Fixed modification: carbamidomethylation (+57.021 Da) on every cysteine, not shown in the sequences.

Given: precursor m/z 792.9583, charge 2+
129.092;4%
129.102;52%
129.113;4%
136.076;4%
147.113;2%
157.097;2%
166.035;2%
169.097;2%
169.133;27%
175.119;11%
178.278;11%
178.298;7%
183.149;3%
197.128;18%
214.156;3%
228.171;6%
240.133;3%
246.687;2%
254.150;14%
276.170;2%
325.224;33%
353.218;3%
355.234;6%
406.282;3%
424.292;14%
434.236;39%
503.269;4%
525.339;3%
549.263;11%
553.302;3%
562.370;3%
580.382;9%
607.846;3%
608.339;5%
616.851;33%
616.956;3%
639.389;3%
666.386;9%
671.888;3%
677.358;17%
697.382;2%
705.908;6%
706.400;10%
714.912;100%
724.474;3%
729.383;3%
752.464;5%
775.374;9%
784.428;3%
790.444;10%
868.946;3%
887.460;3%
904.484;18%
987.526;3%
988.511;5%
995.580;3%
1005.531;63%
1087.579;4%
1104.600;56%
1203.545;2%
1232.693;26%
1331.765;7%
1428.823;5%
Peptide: GVPVKVTNIKDGTTR
Probability correct: 99%
PTMs: none | Elemental formula: C68H121N21O22 | Calculated mass: 1583.8995 Da | Cleavages seen: 12 of 14 | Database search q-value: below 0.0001 | Protein match: Argininosuccinate synthase (Ass1, P16460) | Location: 230-244 | Organism: Mus musculus | Neutral mass: 1583.902 Da
Interpreted peaks: y13++ = 714.912 | y9 = 1005.531 | y10 = 1104.600 | a2 = 129.102 | y4 = 434.236 | a4 = 325.224 | y11++ = 616.851 | int VP-CO = 169.133 | y11 = 1232.693 | int VP = 197.128 | y8 = 904.484 | y6 = 677.358 | b3 = 254.150 | int VPVK = 424.292 | y1 = 175.119 | y5 = 549.263 | y7 = 790.444 | y13-NH3++ = 706.400 | b6 = 580.382 | y12++ = 666.386 | y12 = 1331.765 | b14++ = 705.908 | int VK = 228.171 | y13 = 1428.823 | y11-NH3++ = 608.339 | y9-NH3 = 988.511 | y9++ = 503.269 | y10-NH3 = 1087.579 | imm. R = 129.113 | int PVKVT = 525.339 | b4 = 353.218 | y9-H2O = 987.526 | b6-H2O = 562.370 | y11-H2O++ = 607.846 | y8-NH3 = 887.460 | b14-NH3++ = 697.382 | y2 = 276.170 | b2 = 157.097

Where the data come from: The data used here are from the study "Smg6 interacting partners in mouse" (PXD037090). The biological source of the sample is Mus musculus. The sample: material: chromatoid body from testis; genotype: Smg6 germ-cell conditional knockout (Ngn3-Cre); extract: DDX4 immunoprecipitation (chromatoid body isolation). The protease here was trypsin. The mass spectrometer used was LTQ Orbitrap Elite, with HCD as the fragmentation method.